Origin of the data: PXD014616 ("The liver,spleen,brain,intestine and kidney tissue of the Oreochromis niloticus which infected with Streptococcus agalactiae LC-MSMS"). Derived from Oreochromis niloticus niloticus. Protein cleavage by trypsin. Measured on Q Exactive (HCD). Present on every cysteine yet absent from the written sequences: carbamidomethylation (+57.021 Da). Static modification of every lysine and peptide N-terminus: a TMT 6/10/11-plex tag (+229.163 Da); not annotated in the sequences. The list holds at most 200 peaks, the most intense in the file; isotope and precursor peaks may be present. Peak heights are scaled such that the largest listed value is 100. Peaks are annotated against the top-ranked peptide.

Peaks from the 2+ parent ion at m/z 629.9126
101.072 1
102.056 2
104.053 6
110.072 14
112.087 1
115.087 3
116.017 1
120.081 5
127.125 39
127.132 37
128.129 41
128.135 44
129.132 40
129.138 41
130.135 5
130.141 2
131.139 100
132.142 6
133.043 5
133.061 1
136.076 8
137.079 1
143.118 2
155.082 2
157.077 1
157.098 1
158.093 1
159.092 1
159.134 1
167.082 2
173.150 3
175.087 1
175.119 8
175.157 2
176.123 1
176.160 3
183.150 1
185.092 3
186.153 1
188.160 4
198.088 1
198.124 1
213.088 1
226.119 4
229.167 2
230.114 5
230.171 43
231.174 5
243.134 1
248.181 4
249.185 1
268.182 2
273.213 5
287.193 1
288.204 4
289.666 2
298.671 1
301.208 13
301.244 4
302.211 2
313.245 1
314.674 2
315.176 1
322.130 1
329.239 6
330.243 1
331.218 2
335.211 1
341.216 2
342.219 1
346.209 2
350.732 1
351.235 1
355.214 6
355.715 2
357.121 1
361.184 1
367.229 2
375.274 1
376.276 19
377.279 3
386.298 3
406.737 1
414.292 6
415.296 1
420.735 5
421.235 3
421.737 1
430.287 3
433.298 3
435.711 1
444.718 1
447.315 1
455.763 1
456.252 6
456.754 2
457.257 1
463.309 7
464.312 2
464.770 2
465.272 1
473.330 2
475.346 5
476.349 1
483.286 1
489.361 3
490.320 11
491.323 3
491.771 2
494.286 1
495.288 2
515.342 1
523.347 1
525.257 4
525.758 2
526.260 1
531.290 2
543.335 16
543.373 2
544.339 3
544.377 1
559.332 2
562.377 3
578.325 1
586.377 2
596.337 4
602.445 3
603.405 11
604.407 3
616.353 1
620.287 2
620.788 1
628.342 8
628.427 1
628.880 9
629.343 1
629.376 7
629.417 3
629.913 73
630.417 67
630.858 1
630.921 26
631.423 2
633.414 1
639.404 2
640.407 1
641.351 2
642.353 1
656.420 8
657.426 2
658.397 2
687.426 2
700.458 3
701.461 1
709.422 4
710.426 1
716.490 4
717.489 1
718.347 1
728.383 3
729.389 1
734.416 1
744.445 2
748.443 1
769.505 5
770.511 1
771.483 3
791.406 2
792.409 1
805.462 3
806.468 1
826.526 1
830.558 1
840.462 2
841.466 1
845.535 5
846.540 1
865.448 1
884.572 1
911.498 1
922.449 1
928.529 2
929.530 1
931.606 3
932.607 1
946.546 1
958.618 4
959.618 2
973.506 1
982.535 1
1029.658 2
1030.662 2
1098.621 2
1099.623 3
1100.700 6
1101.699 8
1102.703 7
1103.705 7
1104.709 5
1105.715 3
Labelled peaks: 131.139 tag reporter, 629.913 parent^2, 630.417 parent^2 iso1, 128.135 tag reporter, 230.171 tag ion, 128.129 tag reporter, 129.138 tag reporter, 129.132 tag reporter, 127.125 tag reporter, 127.132 tag reporter, 630.921 parent^2 iso2, 376.276 y1, 543.335 b3, 301.208 b1, 490.320 y3, 603.405 y4, 656.420 b4, 414.292 b2, 132.142 tag reporter iso1, 273.213 a1, 130.135 tag reporter, 769.505 b5, 231.174 tag ion iso1, 845.535 y6, 716.490 y5, 958.618 y7, 433.298 y2, 544.339 b3 iso1, 386.298 a2, 604.407 y4 iso1, 377.279 y1 iso1, 491.323 y3 iso1, 657.426 b4 iso1, 130.141 tag reporter, 631.423 parent^2 iso3, 959.618 y7 iso1, 586.377 y4-17, 102.056 immonium E, 302.211 b1 iso1, 846.540 y6 iso1, 826.526 b6, 515.342 a3, 415.296 b2 iso1, 717.489 y5 iso1, 628.427 a4, 770.511 b5 iso1
Peptide: AIEILGGK
Probability: 99%
Next best: -
PTMs: only the fixed ones
Elemental formula: C52[13C]8H105N11[15N]2O15
Error: +3.5 ppm
Share of listed intensity explained: 66%
Bond coverage: 7 of 7
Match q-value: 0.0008
From protein: Fumarate hydratase, mitochondrial (FH, I3KYC9)
Location: 150-157
Species: Oreochromis niloticus
Order not shown by the fragments: none